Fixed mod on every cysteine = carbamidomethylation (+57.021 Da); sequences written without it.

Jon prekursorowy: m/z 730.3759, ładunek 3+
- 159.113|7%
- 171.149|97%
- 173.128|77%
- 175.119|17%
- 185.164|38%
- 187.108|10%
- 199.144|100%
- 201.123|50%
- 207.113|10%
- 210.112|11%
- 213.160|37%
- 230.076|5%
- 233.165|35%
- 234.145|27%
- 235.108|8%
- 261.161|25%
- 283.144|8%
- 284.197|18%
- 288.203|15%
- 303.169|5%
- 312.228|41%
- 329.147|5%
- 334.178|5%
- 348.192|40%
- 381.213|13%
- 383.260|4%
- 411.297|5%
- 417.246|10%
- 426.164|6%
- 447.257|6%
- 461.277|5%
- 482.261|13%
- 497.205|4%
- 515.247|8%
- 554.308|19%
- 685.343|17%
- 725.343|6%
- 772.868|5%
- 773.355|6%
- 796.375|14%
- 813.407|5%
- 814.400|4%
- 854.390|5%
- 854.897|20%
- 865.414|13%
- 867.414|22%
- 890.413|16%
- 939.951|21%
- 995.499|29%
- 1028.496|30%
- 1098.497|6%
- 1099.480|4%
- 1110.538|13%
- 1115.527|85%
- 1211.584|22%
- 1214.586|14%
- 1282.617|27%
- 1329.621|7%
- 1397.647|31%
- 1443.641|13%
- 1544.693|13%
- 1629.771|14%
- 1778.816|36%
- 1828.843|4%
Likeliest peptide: VVIVAYFDATDKAANETFSK 99%
Elemental formula: C100H153N23O32
Error: +0.3 ppm
Bond coverage: 16 of 19
Protein: Protein disulfide-isomerase (SMACR_00384, A0A8S8ZR77)
Protein's organism: Sordaria macrospora
Precursor neutral mass: 2188.106 Da
Stretches of unproven order: N15-E16, S19-K20
Peak annotations: a2 171.15 | internal VI-CO 185.16 | b2 199.14 | internal AY-CO 207.11 | internal VI 213.16 | y2 234.15 | internal AY 235.11 | internal IVA 284.20 | b3 312.23 | internal VAY 334.18 | y3 381.21 | internal VIVA 383.26 | b4 411.30 | internal YFD 426.16 | internal IVAY 447.26 | y4 482.26 | internal AYFD 497.21 | y6 725.34 | y14 2+ 772.87 | y7 796.38 | y15 2+ 854.39 | y8 867.41 | y9 995.50 | y10 1110.54 | y11 1211.58 | y12 1282.62 | y13 1397.65 | y14 1544.69 | y16 1778.82
Probably co-isolated: SIFIVSVDNVSSQQMHEIR/3 at m/z 730.37, with y1 175.12 | b2 201.12 | y2 288.20 | b3 348.19 | y3 417.25 | b4 461.28 | y5 685.34 | y8 1028.50 | y9 1115.53 | y10 1214.59

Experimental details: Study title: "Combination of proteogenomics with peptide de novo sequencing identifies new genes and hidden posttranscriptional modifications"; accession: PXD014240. The analysed material came from Sordaria macrospora. Cleaved with trypsin.